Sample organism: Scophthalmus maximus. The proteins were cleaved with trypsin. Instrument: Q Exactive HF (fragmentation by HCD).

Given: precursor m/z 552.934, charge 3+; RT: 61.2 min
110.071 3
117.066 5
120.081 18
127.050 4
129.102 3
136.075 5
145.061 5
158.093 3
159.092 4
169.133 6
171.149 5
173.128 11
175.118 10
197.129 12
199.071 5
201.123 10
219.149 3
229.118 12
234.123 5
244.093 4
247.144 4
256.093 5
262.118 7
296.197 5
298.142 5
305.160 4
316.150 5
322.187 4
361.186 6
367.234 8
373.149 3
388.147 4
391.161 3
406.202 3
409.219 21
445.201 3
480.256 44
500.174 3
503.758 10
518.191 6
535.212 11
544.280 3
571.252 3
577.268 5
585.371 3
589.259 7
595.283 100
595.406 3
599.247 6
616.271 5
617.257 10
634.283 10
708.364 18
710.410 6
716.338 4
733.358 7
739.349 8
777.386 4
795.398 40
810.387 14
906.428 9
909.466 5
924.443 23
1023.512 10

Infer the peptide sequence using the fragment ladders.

The precursor ion at m/z 552.934 carries charge 3+, so its neutral mass is 1655.780 Da.

We read the y series from the C-terminus, starting from water plus a proton (19.018):
y1 175.118: +156.100 = R
y2 322.187: +147.069 = F
y3 409.219: +87.032 = S
y4 480.256: +71.037 = A
y5 595.283: +115.027 = D
y6 708.364: +113.081 = L/I
y7 795.398: +87.034 = S
y8 924.443: +129.045 = E
y9 1023.512: +99.069 = V
Last y ion to MH+: 633.28 = a gap, left open

b series, N-terminal residue first, counted from a proton (1.007):
b2 145.061: +144.054 = a gap that fits G + S (order open)
b4 388.147: +243.086 = a gap that fits D + Q, or E + N, or G + W (order open)
b5 535.212: +147.065 = F
b6 634.283: +99.071 = V
b7 733.358: +99.075 = V

What the steps support is [144.054 Da][243.086 Da]FVVESLDASFR; they leave the rest open. L is written for L/I.

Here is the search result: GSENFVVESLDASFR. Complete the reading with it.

GS accounts for the 144.054 gap (calc. 144.053).
EN accounts for the 243.086 gap (calc. 243.086).
Calculated mass 1655.779 Da; observed 1655.780 Da.

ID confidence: very strong
Identified fragments: {"a2": 117.066, "immonium F": 120.081, "b2-H2O": 127.050, "b2": 145.061, "y1-NH3": 158.093, "internal SL-CO": 173.128, "y1": 175.118, "internal SL": 201.123, "internal FV-CO": 219.149, "internal VE": 229.118, "internal NF-CO": 234.123, "internal EN": 244.093, "internal FV": 247.144, "b3-H2O": 256.093, "internal NF": 262.118, "y5 2+": 298.142, "y2-NH3": 305.160, "internal VES": 316.150, "y2": 322.187, "internal NFV": 361.186, "internal ENF-H2O": 373.149, "b4": 388.147, "internal ENF": 391.161, "y3": 409.219, "y4": 480.256, "b5-NH3": 518.191, "b5": 535.212, "y5-H2O": 577.268, "y5": 595.283, "b6-H2O": 616.271, "b6-NH3": 617.257, "b6": 634.283, "y6": 708.364, "b7": 733.358, "y7-H2O": 777.386, "y7": 795.398, "y8-H2O": 906.428, "y8": 924.443, "y9": 1023.512}